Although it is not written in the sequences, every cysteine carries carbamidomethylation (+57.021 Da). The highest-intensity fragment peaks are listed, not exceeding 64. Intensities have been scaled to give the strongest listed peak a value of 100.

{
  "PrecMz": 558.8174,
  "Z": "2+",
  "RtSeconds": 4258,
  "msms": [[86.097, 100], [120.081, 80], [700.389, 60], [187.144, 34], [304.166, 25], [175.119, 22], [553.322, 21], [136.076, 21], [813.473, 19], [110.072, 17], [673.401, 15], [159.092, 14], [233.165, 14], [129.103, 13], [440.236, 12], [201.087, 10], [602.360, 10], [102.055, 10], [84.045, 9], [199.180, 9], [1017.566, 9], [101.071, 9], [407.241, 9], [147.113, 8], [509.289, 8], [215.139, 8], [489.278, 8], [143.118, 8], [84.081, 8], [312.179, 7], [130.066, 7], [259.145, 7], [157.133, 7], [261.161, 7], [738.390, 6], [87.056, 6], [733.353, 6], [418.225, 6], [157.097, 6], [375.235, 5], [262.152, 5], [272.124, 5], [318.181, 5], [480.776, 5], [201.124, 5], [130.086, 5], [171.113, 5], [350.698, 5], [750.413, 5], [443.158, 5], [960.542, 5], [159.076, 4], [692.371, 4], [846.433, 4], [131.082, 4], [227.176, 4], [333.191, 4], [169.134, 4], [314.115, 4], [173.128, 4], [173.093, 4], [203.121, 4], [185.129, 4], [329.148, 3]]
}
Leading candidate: VGFIFLQHR
Est. probability: 0.99
Not ruled out: none found
Monoisotopic mass: 1115.6240 Da | Mass error: -3.4 ppm | Matched intensity: 61% | Cleavages seen: 8 of 8 | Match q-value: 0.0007
Annotated peaks:
* 84.045 = Q-NH3 immonium
* 86.097 = L/I immonium
* 101.071 = Q immonium
* 110.072 = H immonium
* 120.081 = F immonium
* 129.103 = a2
* 157.097 = b2
* 175.119 = y1
* 233.165 = int. FI-CO
* 261.161 = int. FI
* 304.166 = b3
* 312.179 = y2
* 318.181 = int. GFI
* 350.698 = y5++
* 407.241 = y6++
* 440.236 = y3
* 480.776 = y7++
* 509.289 = y8++
* 553.322 = y4
* 700.389 = y5
* 813.473 = y6
* 960.542 = y7
* 1017.566 = y8

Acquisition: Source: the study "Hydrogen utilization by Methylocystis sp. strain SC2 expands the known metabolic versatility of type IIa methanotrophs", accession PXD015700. Source species: Methylocystis hydrogenophila. Sample details: strain: SC2; material: cells. The peptides come from proteins digested with trypsin. What were the spectra measured on? Q Exactive.